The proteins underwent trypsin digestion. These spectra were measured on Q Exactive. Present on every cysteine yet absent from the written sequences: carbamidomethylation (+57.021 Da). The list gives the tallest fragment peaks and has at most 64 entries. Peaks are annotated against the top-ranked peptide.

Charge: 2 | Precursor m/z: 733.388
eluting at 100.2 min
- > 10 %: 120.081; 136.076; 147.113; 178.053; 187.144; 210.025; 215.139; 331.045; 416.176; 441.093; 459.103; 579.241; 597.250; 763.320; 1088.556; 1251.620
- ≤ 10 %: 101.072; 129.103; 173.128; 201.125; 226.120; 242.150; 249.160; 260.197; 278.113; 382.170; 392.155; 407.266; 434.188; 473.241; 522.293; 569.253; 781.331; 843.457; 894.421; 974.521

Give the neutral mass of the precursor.
With 1.00728 as the proton mass, (m/z − 1.00728) × 2 = 1464.761 Da.

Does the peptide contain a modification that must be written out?
None to report.

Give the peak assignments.
147.113 [y1]; 260.197 [y2]; 407.266 [y3]; 522.293 [y4]; 974.521 [y8]; 1251.620 [y10]; 215.139 [b2]; 129.103 [y1-H2O]; 843.457 [y7-NH3]; 187.144 [a2]; 226.120 [internal QP]; 278.113 [internal YN]; 392.155 [internal YNN]; 473.241 [internal PIDF]; 101.072 [immonium Q]; 120.081 [immonium F]; 136.076 [immonium Y]

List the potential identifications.
1. TLYNNQPIDFLK 99%

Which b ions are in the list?
b2.

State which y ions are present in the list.
y1, y2, y3, y4, y8 and y10.

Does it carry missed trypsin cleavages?
Missed cleavages: none.

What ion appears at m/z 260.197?
The ion observed at m/z 260.197 is y2. It represents the last 2 residues (LK), charge 1+.